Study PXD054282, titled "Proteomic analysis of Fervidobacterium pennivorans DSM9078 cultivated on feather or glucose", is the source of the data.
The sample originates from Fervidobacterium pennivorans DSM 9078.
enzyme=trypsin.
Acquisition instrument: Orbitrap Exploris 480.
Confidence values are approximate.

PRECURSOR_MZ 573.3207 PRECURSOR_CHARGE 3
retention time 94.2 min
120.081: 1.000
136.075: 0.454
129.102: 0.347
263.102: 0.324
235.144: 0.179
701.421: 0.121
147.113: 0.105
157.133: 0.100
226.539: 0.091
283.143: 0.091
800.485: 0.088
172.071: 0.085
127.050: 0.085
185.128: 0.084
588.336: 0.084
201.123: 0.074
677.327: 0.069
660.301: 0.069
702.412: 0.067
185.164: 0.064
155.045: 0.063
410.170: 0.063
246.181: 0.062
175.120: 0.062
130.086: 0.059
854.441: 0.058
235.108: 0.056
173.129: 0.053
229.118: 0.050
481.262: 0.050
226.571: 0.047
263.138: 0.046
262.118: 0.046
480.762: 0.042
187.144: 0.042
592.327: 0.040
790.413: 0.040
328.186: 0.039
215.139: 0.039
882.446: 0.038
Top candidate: GNYDKVIQVIENVVK [0.99]
Calculated monoisotopic mass: 1716.9410 Da | Precursor mass error: -0.4 ppm | Bonds covered: 9 of 14 | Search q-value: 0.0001 | Observed mass: 1716.940 Da | Stretches of unproven order: G1-N2, Y3-V6, E11-N12
Matched peaks: y(1) 147.11 | y(2) 246.18 | y(3)²⁺ 173.13 | y(5) 588.34 | y(6) 701.42 | y(7) 800.49 | b(2) 172.07 | b(6) 677.33 | b(7) 790.41 | y(1)-H2O 129.10 | y(1)-NH3 130.09 | b(2)-NH3 155.05 | b(6)-NH3 660.30 | imm Y 136.08